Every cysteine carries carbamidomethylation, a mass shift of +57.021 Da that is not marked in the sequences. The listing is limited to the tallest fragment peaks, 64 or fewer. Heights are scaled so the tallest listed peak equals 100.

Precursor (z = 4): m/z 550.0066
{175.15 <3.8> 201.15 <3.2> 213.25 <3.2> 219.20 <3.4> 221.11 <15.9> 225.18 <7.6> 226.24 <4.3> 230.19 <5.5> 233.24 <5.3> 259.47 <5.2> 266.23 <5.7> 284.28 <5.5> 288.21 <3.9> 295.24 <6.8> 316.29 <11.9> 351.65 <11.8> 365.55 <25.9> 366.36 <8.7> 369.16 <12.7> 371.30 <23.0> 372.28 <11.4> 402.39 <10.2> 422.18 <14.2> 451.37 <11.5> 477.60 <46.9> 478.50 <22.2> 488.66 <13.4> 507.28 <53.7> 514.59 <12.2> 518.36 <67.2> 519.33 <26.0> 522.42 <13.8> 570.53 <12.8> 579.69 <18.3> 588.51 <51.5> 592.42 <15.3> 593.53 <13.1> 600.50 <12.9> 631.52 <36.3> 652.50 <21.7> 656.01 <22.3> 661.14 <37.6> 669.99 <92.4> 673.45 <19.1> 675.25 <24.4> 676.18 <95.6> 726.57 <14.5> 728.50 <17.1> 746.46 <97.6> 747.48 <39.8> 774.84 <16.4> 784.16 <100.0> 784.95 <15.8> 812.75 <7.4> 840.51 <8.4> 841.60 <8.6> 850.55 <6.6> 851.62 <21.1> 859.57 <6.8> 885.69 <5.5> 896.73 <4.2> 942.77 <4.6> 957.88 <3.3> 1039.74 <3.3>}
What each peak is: none
Peptide: not identified
Observed mass: 2195.997 Da

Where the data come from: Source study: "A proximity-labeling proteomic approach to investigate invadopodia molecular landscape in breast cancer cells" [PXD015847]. In terms of species, the sample is from Homo sapiens. Sample details: strain: MDA-MB-231; material: cells; extract: avidin pulldown of biotinylated proteins. The digest was prepared with trypsin. Spectrometer: LTQ Orbitrap Velos. Fragment tolerance: 0.5 m/z.